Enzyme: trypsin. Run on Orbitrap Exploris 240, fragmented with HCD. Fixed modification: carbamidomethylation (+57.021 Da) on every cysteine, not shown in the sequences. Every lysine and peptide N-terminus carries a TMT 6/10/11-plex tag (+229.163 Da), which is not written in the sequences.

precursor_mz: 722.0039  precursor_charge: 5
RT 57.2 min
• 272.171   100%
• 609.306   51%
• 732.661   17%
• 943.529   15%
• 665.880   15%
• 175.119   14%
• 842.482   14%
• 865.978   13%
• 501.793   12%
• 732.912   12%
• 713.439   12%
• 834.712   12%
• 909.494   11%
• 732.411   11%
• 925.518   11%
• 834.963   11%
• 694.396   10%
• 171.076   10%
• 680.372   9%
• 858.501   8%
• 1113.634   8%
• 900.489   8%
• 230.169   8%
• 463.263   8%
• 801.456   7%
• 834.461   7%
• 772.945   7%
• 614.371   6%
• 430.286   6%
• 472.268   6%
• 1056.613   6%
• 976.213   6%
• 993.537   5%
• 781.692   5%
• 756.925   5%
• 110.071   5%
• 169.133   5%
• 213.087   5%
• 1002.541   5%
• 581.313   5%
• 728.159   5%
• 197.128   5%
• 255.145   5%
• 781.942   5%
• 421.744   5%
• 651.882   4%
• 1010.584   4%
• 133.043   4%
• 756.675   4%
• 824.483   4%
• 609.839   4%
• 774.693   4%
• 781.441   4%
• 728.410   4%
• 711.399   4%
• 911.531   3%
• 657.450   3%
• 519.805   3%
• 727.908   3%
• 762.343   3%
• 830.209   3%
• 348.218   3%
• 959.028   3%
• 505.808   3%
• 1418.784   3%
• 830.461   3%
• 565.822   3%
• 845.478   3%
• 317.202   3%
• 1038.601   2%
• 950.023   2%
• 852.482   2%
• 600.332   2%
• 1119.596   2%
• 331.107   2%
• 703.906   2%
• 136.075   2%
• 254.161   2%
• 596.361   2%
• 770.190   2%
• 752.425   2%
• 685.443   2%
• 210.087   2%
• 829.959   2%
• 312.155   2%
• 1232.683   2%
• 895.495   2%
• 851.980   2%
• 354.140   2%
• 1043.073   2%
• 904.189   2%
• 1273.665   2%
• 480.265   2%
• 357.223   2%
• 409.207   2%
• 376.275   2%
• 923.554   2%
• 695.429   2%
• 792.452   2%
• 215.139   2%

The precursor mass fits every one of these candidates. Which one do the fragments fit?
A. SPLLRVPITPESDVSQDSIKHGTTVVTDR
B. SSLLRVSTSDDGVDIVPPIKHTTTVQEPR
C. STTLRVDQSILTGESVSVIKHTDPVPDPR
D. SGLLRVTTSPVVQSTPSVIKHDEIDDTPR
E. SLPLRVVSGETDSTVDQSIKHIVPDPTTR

Result: C, STTLRVDQSILTGESVSVIKHTDPVPDPR. b and y ions that find a matching peak: 2 for A, 3 for B, 18 for C, 4 for D and 4 for E.

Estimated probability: 98%
Peaks accounted for: imm. H 110.07, y1+ 175.12, cleaved tag 230.17, y2-H2O+ 254.16, y2-NH3+ 255.15, y2+ 272.17, internal-DPV 312.16, b1+ 317.20, internal-HTD 354.14, internal-DPVP 409.21, b7++ 501.79, b8++ 565.82, b9-H2O++ 600.33, b4-H2O+ 614.37, internal-SVIK 657.45, b10++ 665.88, y6+ 680.37, internal-KHTD 711.40, y11++ 752.43, b12++ 772.95, b13-H2O++ 792.45, b13++ 801.46, y13++ 845.48, b20+++ 858.50, b14++ 865.98, b15-H2O++ 900.49, b21+++ 904.19, b15++ 909.49, b16-H2O++ 950.02, b16++ 959.03, b23+++ 976.21, b17-H2O++ 993.54, b17++ 1002.54, b18-H2O++ 1043.07